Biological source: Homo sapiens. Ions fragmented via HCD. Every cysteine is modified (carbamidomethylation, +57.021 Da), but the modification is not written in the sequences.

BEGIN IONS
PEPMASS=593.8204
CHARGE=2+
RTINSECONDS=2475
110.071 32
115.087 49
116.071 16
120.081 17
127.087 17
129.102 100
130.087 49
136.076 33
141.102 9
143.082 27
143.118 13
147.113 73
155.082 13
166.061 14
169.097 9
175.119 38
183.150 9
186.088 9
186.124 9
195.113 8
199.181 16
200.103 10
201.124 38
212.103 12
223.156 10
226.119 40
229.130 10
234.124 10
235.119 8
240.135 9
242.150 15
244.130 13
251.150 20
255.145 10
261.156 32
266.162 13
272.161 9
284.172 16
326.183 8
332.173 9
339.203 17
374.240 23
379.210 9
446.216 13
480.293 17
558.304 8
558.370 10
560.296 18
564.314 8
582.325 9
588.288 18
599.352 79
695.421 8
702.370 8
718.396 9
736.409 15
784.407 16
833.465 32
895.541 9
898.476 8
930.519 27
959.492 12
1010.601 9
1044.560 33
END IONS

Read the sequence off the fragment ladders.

Precursor m/z 593.8204, charge 2+, neutral mass 1185.626 Da.

For the y series, read from the C-terminus and start from water plus a proton (19.018):
y1 147.113: +128.095 = K
y2 261.156: +114.043 = N
y3 374.240: +113.084 = L/I
y5 599.352: +225.112 = a gap that fits P + Q (order open)
y6 736.409: +137.057 = H
y7 833.465: +97.056 = P
y8 930.519: +97.054 = P
y? 1044.560: +114.041 = tentatively N, or G + G
Taking the last y ion from MH+ leaves 142.07 = tentatively A + A

The b series is read from the N-terminus and starts from a proton (1.007):
b2 143.082: +142.075 = tentatively A + A
b3 200.103: +57.021 = G
b? 588.288: +388.185 = an unread stretch

b 200.103 plus y 930.519 differs from the neutral mass plus two protons by 57.02 = G

Putting the steps together: [142.075 Da]GGPPH[225.112 Da]LNK. This is not a full sequence. Mass does not tell L from I, so L stands for either.

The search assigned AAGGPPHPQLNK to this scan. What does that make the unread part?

Gap 142.075 -> AA (142.074)
Gap 225.112 -> PQ (225.111)
Calculated mass 1185.625 Da; observed 1185.626 Da.

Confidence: very strong
Annotated peaks:
y1-H2O: 129.102
y5: 599.352
y1: 147.113
y1-NH3: 130.087
a2: 115.087
int(PQ): 226.119
y10: 1044.560
immonium H: 110.071
y2: 261.156
y7: 833.465
y8: 930.519
b2: 143.082
y3: 374.240
a7: 560.296
b7: 588.288
int(GP-CO): 127.087
int(PQL): 339.203
int(QL): 242.150
y6: 736.409
y2-NH3: 244.130
int(GP): 155.082
int(GGP): 212.103
b3: 200.103
y5-NH3: 582.325
int(AGG): 186.088
int(PPH): 332.173
y11++: 558.304
int(PP): 195.113
int(PH): 235.119